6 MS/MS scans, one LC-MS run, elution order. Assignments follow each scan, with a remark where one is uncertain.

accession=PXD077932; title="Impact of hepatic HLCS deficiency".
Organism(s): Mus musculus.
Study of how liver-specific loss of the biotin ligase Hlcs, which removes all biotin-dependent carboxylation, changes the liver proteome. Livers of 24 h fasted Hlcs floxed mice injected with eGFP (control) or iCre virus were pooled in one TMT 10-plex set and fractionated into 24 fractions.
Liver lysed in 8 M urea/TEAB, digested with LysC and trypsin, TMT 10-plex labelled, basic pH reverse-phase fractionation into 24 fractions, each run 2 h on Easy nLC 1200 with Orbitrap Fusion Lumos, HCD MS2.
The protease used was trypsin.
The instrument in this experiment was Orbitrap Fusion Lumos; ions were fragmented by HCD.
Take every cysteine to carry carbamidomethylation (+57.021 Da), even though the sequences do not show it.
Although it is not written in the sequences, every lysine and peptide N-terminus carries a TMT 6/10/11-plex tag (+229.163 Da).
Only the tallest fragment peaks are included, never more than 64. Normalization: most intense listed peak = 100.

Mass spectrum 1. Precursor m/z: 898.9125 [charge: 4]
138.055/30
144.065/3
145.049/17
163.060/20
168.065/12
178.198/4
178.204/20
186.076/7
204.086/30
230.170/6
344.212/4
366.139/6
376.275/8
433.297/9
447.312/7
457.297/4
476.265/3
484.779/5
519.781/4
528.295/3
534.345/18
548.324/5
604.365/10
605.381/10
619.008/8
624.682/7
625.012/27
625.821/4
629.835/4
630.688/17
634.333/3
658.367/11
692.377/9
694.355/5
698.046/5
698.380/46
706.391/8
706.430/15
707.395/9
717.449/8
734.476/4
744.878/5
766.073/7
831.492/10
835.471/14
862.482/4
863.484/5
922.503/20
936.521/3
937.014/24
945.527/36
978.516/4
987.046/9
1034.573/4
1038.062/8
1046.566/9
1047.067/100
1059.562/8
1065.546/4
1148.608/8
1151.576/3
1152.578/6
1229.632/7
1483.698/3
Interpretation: NLFLN[+1702.5813]HSETASAK
Match confidence: 0.90
Share of listed intensity explained: 64%
Backbone bonds with an ion: 12 of 12
Protein: Haptoglobin (Hp, Q61646)
Ions assigned: 1047.07 Y1(2+), 698.38 Y1(3+), 945.53 Y0(2+), 138.06 ox HexNAc fragment, 204.09 ox HexNAc, 922.50 y7, 534.35 y3, 630.69 Y0(3+), 706.43 y5, 835.47 y6, 168.07 ox HexNAc-2H2O, 605.38 y4, 831.49 b5, 604.37 b3, 717.45 b4, 376.28 y1, 1148.61 Y2(2+), 1059.56 y8, 447.31 y2, 186.08 ox HexNAc-H2O, 766.07 Y2(3+), 1229.63 Y3(2+), 230.17 cleaved tag, 366.14 ox HexHexNAc, 484.78 b6(2+), 519.78 b7-NH3(2+), 457.30 b2, 344.21 b1, 634.33 b9-H2O(2+), 476.27 b6-NH3(2+), 144.07 ox HexNAc fragment, 528.30 b7(2+)

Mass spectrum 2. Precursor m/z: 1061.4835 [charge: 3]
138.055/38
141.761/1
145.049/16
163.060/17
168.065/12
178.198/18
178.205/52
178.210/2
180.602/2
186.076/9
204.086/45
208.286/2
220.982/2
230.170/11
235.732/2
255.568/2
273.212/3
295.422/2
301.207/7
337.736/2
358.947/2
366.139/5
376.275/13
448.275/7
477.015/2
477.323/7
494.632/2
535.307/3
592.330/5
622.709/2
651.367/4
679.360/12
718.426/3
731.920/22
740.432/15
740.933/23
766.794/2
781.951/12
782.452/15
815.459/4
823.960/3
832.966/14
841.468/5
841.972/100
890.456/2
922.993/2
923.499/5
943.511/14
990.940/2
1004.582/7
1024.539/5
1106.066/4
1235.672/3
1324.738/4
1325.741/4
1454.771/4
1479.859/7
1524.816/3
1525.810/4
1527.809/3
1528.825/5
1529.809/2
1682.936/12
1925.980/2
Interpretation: AFSGSPN[+1702.5813]LTK
Match confidence: 0.90
Share of listed intensity explained: 58%
Backbone bonds with an ion: 8 of 9
Protein: Carboxypeptidase N subunit 2 (Cpn2, Q9DBB9)
Ions assigned: 841.97 Y1(2+), 204.09 ox HexNAc, 138.06 ox HexNAc fragment, 740.93 Y0(2+) M+1, 740.43 Y0(2+), 943.51 Y2(2+), 376.28 y1, 168.07 ox HexNAc-2H2O, 1682.94 Y1, 679.36 b5, 230.17 cleaved tag, 186.08 ox HexNAc-H2O, 477.32 y2, 448.28 b2, 1479.86 Y0, 301.21 b1, 1024.54 Y3(2+), 592.33 b4, 366.14 ox HexHexNAc, 651.37 a5, 273.21 a1, 535.31 b3, 890.46 b7

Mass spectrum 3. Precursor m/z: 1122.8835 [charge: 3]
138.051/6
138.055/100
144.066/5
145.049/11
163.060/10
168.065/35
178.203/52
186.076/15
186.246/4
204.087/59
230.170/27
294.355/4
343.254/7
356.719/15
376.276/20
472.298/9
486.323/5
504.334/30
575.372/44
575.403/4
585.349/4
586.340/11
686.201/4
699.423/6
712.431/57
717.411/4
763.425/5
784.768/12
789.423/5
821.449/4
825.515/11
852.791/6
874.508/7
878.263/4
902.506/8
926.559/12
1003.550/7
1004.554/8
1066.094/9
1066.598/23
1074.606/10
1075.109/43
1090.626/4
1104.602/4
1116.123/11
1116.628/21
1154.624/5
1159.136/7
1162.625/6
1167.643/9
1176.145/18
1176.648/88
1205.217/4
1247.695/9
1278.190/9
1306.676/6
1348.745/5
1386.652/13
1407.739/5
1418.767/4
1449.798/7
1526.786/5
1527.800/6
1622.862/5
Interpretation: LEN[+1216.4229]ITTGTYTIHAQK picked at isotope +2
Match confidence: 0.90
Share of listed intensity explained: 67%
Backbone bonds with an ion: 12 of 14
Protein: BOS complex subunit NOMO1 (Nomo1, Q6GQT9)
Ions assigned: 138.06 ox HexNAc fragment, 1176.65 Y1(2+) M+1, 204.09 ox HexNAc, 712.43 y4, 575.37 y3, 1075.11 Y0(2+) M+1, 168.07 ox HexNAc-2H2O, 504.33 y2, 230.17 cleaved tag, 376.28 y1, 1176.15 Y1(2+), 356.72 y4(2+), 186.08 ox HexNAc-H2O, 926.56 y6, 825.52 y5, 586.34 b3, 1074.61 Y0(2+), 472.30 b2, 1247.70 y9, 1449.80 y11, 343.25 b1, 1306.68 b10-NH3, 699.42 b4, 1348.75 y10, 486.32 y2-H2O, 144.07 ox HexNAc fragment, 1418.77 b11-H2O

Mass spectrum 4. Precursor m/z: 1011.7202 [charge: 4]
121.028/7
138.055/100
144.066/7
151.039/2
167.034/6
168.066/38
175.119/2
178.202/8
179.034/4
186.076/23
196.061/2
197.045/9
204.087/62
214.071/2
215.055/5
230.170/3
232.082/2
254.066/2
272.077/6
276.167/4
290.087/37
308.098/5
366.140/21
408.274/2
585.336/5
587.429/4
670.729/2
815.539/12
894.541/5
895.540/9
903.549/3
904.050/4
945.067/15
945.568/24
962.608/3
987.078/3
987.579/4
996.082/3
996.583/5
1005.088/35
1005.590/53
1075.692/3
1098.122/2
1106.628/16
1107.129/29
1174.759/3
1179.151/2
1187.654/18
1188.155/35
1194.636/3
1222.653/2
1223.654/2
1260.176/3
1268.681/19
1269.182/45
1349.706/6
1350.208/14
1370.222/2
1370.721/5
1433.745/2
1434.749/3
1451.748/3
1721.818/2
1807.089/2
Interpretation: KLDFIVLN[+2236.7623]ETR picked at isotope +1
Match confidence: 0.90
Share of listed intensity explained: 79%
Backbone bonds with an ion: 7 of 10
Protein: Dipeptidyl peptidase 4 (Dpp4, P28843)
Ions assigned: 138.06 ox HexNAc fragment, 204.09 ox HexNAc, 1005.59 Y1(2+) M+1, 1269.18 Y4(2+) M+1, 168.07 ox HexNAc-2H2O, 290.09 ox NeuGc-H2O, 1005.09 Y1(2+), 1188.16 Y3(2+) M+1, 1107.13 Y2(2+) M+1, 186.08 ox HexNAc-H2O, 366.14 ox HexHexNAc, 1268.68 Y4(2+), 1187.65 Y3(2+), 1106.63 Y2(2+), 1350.21 Y5(2+) M+1, 815.54 b3, 144.07 ox HexNAc fragment, 1349.71 Y5(2+), 308.10 ox NeuGc, 587.43 b1, 904.05 Y0(2+) M+1, 276.17 y2, 903.55 Y0(2+), 230.17 cleaved tag, 1174.76 b6, 962.61 b4, 1075.69 b5, 408.27 b3(2+), 175.12 y1

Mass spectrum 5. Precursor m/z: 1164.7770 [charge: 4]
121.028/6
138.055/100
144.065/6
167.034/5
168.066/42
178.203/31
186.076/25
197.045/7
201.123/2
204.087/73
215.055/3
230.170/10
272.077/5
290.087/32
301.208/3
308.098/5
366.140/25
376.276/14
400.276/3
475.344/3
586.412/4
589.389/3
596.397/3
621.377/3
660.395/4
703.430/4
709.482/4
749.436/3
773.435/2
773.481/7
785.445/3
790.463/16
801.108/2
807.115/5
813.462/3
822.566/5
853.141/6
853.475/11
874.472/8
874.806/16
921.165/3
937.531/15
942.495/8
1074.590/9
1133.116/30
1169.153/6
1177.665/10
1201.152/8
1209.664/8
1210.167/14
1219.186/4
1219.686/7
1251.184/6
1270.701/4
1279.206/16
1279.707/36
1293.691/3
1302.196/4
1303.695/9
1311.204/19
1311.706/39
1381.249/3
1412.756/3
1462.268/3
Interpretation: GLM[+15.9949]LLLN[+2236.7623]DTQHFSNNVK picked at isotope +1
Match confidence: 0.90
Share of listed intensity explained: 68%
Backbone bonds with an ion: 11 of 16
Protein: Inter alpha-trypsin inhibitor, heavy chain 4 (Itih4, A6X935)
Ions assigned: 138.06 ox HexNAc fragment, 204.09 ox HexNAc, 168.07 ox HexNAc-2H2O, 1311.71 Y1(2+) M+1, 290.09 ox NeuGc-H2O, 366.14 ox HexHexNAc, 186.08 ox HexNAc-H2O, 1311.20 Y1(2+), 790.46 y5, 874.81 Y1(3+) M+1, 937.53 y6, 1210.17 Y0(2+) M+1, 376.28 y1, 230.17 cleaved tag, 1074.59 y7, 1303.70 y9, 874.47 Y1(3+), 1209.66 Y0(2+), 773.48 b5, 144.07 ox HexNAc fragment, 308.10 ox NeuGc, 822.57 b6-CH4SO, 709.48 b5-CH4SO, 703.43 y4, 660.40 b4, 589.39 y3, 475.34 y2, 400.28 b2, 1412.76 Y2(2+), 596.40 b4-CH4SO, 773.44 y5-NH3

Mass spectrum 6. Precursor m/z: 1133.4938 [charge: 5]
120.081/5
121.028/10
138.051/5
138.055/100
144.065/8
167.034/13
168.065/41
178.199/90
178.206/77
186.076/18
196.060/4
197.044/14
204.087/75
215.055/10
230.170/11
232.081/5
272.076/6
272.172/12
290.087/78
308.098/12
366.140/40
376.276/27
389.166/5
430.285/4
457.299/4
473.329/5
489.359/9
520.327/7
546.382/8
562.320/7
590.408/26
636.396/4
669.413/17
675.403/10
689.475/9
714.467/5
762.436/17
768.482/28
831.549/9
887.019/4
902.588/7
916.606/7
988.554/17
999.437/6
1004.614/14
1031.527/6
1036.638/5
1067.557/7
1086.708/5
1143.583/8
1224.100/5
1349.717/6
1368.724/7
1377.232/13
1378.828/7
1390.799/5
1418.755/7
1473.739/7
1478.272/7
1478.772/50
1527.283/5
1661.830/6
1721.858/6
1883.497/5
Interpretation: unassigned